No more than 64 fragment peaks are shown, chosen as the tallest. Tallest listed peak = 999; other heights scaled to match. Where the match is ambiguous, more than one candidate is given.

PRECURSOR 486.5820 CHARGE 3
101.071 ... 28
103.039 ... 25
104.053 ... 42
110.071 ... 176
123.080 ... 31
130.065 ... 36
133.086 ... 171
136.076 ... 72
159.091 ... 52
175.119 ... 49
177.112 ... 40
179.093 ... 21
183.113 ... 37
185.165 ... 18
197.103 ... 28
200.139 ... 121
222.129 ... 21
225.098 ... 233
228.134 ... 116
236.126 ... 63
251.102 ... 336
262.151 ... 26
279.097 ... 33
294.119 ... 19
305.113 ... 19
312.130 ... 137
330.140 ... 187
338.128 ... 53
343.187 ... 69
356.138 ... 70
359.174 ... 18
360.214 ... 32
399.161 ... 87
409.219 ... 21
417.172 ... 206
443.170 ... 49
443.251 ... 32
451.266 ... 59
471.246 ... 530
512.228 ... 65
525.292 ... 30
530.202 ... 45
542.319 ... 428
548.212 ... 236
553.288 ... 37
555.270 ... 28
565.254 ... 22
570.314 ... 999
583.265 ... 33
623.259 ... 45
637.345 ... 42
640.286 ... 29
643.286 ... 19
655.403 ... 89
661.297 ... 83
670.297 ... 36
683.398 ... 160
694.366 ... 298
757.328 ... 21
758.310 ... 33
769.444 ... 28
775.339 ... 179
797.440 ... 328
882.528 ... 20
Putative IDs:
1. RWQVINIMSHSS: 99%
Modifications: none
Chemical formula: C63H100N20O18S
Theoretical neutral mass: 1456.7245 Da
Intensity explained: 74%
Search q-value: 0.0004
Source protein: Small ribosomal subunit protein uS17 (rpsQ, P73311)
Organism: Synechocystis sp.
Observed mass: 1456.724 Da
Order taken from the database: R1-W2, H10-S12
Ion assignments:
101.071 ... 28 [imm. Q]
103.039 ... 25 [none]
104.053 ... 42 [imm. M]
110.071 ... 176 [imm. H]
123.080 ... 31 [none]
130.065 ... 36 [none]
133.086 ... 171 [none]
136.076 ... 72 [none]
159.091 ... 52 [imm. W]
175.119 ... 49 [none]
177.112 ... 40 [none]
179.093 ... 21 [none]
183.113 ... 37 [none]
185.165 ... 18 [none]
197.103 ... 28 [int. SH-CO]
200.139 ... 121 [int. QV-CO]
222.129 ... 21 [none]
225.098 ... 233 [int. SH]
228.134 ... 116 [int. QV]
236.126 ... 63 [b3(2+)]
251.102 ... 336 [none]
262.151 ... 26 [none]
279.097 ... 33 [none]
294.119 ... 19 [none]
305.113 ... 19 [none]
312.130 ... 137 [y3-H2O]
330.140 ... 187 [y3]
338.128 ... 53 [int. MSH-H2O]
343.187 ... 69 [b2]
356.138 ... 70 [int. MSH]
359.174 ... 18 [int. NIM]
360.214 ... 32 [none]
399.161 ... 87 [y4-H2O]
409.219 ... 21 [none]
417.172 ... 206 [y4]
443.170 ... 49 [int. MSHS]
443.251 ... 32 [a3]
451.266 ... 59 [none]
471.246 ... 530 [b3]
512.228 ... 65 [none]
525.292 ... 30 [none]
530.202 ... 45 [y5-H2O]
542.319 ... 428 [a4]
548.212 ... 236 [y5]
553.288 ... 37 [b4-NH3]
555.270 ... 28 [none]
565.254 ... 22 [none]
570.314 ... 999 [b4]
583.265 ... 33 [none]
623.259 ... 45 [none]
637.345 ... 42 [none]
640.286 ... 29 [none]
643.286 ... 19 [y6-H2O]
655.403 ... 89 [a5]
661.297 ... 83 [y6]
670.297 ... 36 [none]
683.398 ... 160 [b5]
694.366 ... 298 [none]
757.328 ... 21 [y7-H2O]
758.310 ... 33 [y7-NH3]
769.444 ... 28 [a6]
775.339 ... 179 [y7]
797.440 ... 328 [b6]
882.528 ... 20 [none]

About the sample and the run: The specimen is from Synechocystis sp. PCC 6803. Conditions of this sample: strain: PCC 6803 wild type; material: cells; genotype: wild type carrying rhamnose-inducible FLAG-tagged protein plasmid; medium: CD medium, high-density cultivation; time: 24 h after rhamnose induction; extract: anti-FLAG co-immunoprecipitation eluate. Enzymatic digestion was performed using trypsin. Tandem mass spectra were obtained on Q Exactive HF. Where isotope peaks gave a fragment's charge, it was converted to its singly charged m/z.